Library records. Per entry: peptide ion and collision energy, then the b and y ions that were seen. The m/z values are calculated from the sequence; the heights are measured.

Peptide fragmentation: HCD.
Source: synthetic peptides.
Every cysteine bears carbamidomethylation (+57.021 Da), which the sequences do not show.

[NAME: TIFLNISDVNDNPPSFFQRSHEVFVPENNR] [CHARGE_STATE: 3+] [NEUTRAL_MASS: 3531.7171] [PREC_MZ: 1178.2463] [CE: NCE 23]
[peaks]
175.119 ... 9 y1
215.139 ... 21 b2
362.207 ... 39 b3
475.292 ... 9 b4
589.334 ... 13 b5
629.300 ... 35 y5
702.419 ... 12 b6
728.369 ... 11 y6
742.374 ... 9 y12++
904.477 ... 8 b8
974.505 ... 9 y8
1045.514 ... 15 y17++
1094.040 ... 87 y18++
1103.548 ... 11 y9
1103.550 ... 11 b19++
1151.062 ... 62 y19++
1208.575 ... 15 y20++
1240.607 ... 7 y10
1265.597 ... 48 y21++
1315.131 ... 23 y22++
1329.651 ... 10 b23++
1372.644 ... 29 y23++
1403.185 ... 6 b24++
1416.160 ... 100 y24++
1452.719 ... 29 b25++
1472.702 ... 26 y25++
1529.724 ... 40 y26++
1540.764 ... 19 b14
1659.800 ... 13 y28++

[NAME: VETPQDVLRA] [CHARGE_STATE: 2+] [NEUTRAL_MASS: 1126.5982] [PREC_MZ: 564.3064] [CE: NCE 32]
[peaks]
229.118 ... 63 b2
246.156 ... 5 y2
330.166 ... 12 b3
351.201 ... 2 y6++
359.240 ... 9 y3
399.727 ... 79 y7++
450.251 ... 24 y8++
458.309 ... 14 y4
573.336 ... 25 y5
701.394 ... 25 y6
798.447 ... 100 y7
882.457 ... 1 b8
899.495 ... 44 y8
1028.537 ... 8 y9

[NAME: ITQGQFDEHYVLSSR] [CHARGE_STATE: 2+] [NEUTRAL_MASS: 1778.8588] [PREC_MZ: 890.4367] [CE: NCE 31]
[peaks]
175.119 ... 13 y1
215.139 ... 18 b2
262.151 ... 5 y2
349.183 ... 28 y3
431.233 ... 6 y7++
462.267 ... 34 y4
561.336 ... 28 y5
626.801 ... 14 y10++
724.399 ... 39 y6
861.458 ... 100 y7
990.500 ... 37 y8
1105.527 ... 38 y9
1252.596 ... 40 y10

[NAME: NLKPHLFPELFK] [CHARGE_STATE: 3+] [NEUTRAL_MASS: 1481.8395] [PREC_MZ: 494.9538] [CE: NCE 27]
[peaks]
147.113 ... 15 y1
228.134 ... 15 b2
294.181 ... 14 y2
295.674 ... 19 b5++
317.184 ... 20 y5++
352.216 ... 35 b6++
356.229 ... 1 b3
390.718 ... 7 y6++
407.265 ... 11 y3
425.750 ... 19 b7++
447.260 ... 2 y7++
474.277 ... 2 b8++
515.790 ... 25 y8++
536.308 ... 4 y4
538.798 ... 14 b9++
564.316 ... 42 y9++
590.341 ... 38 b5
595.340 ... 12 b10++
628.364 ... 59 y10++
633.361 ... 100 y5
668.874 ... 6 b11++
684.906 ... 26 y11++
703.425 ... 12 b6
780.429 ... 38 y6
850.493 ... 9 b7
893.513 ... 12 y7
1030.572 ... 5 y8
1076.589 ... 1 b9
1127.625 ... 3 y9
1189.673 ... 2 b10

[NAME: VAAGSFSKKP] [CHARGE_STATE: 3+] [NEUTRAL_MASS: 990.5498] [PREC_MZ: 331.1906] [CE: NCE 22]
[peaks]
116.071 ... 35 y1
171.113 ... 22 b2
347.200 ... 11 y6++
375.711 ... 27 y7++
411.229 ... 82 y8++
446.748 ... 100 y9++
750.414 ... 12 y7

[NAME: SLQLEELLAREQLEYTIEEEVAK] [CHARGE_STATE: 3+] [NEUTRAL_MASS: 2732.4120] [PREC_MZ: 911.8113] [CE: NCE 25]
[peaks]
147.113 ... 11 y1
201.123 ... 42 b2
218.150 ... 27 y2
317.218 ... 13 y3
329.182 ... 75 b3
442.266 ... 27 b4
446.261 ... 10 y4
541.274 ... 11 y9++
571.309 ... 31 b5
575.304 ... 16 y5
577.332 ... 19 b10++
641.854 ... 11 b11++
662.338 ... 6 y11++
700.351 ... 20 b6
704.346 ... 49 y6
705.883 ... 33 b12++
762.425 ... 29 b13++
813.435 ... 29 b7
817.430 ... 51 y7
826.946 ... 27 b14++
868.939 ... 63 y14++
904.457 ... 100 y15++
908.478 ... 15 b15++
918.478 ... 65 y8
926.519 ... 24 b8
959.002 ... 10 b16++
960.999 ... 61 y16++
1017.541 ... 43 y17++
1081.541 ... 65 y9
1082.063 ... 79 y18++
1146.584 ... 96 y19++
1203.126 ... 79 y20++
1210.584 ... 56 y10
1258.642 ... 20 b21++
1267.155 ... 27 y21++
1323.668 ... 21 y11
1410.759 ... 9 b12
1451.726 ... 10 y12
1523.843 ... 8 b13
1580.769 ... 9 y13

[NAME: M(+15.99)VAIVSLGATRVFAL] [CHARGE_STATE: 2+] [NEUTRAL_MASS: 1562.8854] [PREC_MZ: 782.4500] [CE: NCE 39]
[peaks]
132.102 ... 2 y1
203.139 ... 2 y2
247.111 ... 66 b2
318.148 ... 100 b3
350.207 ... 1 y3
431.232 ... 10 b4
449.276 ... 1 y4
530.301 ... 1 b5
558.316 ... 1 b11++
567.338 ... 1 y11++
605.377 ... 3 y5
617.333 ... 1 b6
706.425 ... 3 y6
777.462 ... 3 y7
787.438 ... 1 b8
834.483 ... 18 y8
858.475 ... 1 b9
947.567 ... 7 y9
1034.599 ... 27 y10
1133.668 ... 26 y11
1246.752 ... 11 y12
1317.789 ... 12 y13
1416.857 ... 1 y14

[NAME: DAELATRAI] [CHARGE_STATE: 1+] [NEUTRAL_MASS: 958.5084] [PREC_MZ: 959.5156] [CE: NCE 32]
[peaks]
187.071 ... 17 b2
316.114 ... 48 b3
429.198 ... 28 b4
500.235 ... 14 b5
644.409 ... 37 y6
757.384 ... 25 b7
828.421 ... 8 b8
844.489 ... 100 y8

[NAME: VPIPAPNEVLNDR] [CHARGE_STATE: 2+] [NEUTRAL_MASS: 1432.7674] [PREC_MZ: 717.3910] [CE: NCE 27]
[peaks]
175.119 ... 5 y1
197.128 ... 52 b2
290.146 ... 1 y2
310.213 ... 32 b3
404.189 ... 1 y3
407.265 ... 2 b4
478.302 ... 7 b5
478.743 ... 37 y8++
514.262 ... 3 y9++
517.273 ... 3 y4
562.788 ... 100 y10++
616.341 ... 3 y5
619.330 ... 20 y11++
667.857 ... 11 y12++
745.384 ... 1 y6
818.441 ... 1 b8
859.427 ... 2 y7
917.509 ... 1 b9
956.480 ... 24 y8
1027.517 ... 7 y9
1030.593 ... 1 b10
1124.569 ... 98 y10
1237.654 ... 9 y11
1259.663 ... 1 b12
1334.706 ... 1 y12

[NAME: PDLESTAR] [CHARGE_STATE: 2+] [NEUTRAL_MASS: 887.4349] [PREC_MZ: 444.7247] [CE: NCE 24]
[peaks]
175.119 ... 8 y1
213.087 ... 90 b2
246.156 ... 3 y2
326.171 ... 25 b3
338.685 ... 2 y6++
347.204 ... 8 y3
434.236 ... 54 y4
455.214 ... 15 b4
542.246 ... 3 b5
563.278 ... 62 y5
676.362 ... 100 y6
791.389 ... 95 y7

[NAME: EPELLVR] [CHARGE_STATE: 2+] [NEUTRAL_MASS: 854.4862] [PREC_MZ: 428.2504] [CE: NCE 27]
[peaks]
175.119 ... 43 y1
227.103 ... 2 b2
250.681 ... 1 y4++
274.187 ... 81 y2
356.145 ... 1 b3
363.729 ... 16 y6++
387.271 ... 100 y3
500.355 ... 44 y4
582.313 ... 1 b5
629.398 ... 59 y5
726.451 ... 2 y6

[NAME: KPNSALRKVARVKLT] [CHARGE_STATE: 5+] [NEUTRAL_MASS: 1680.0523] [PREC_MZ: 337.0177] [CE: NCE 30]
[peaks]
120.066 ... 100 y1
226.155 ... 74 b2
233.150 ... 7 y2
340.198 ... 14 b3
344.229 ... 25 y6++
393.763 ... 3 y7++
395.271 ... 47 y10+++
418.950 ... 20 y11+++
427.230 ... 12 b4
440.946 ... 11 b12+++
447.961 ... 13 y12+++
460.313 ... 3 y4
535.861 ... 3 y9++
592.404 ... 8 y10++
627.922 ... 5 y11++
660.915 ... 20 b12++
671.438 ... 6 y12++
687.451 ... 6 y6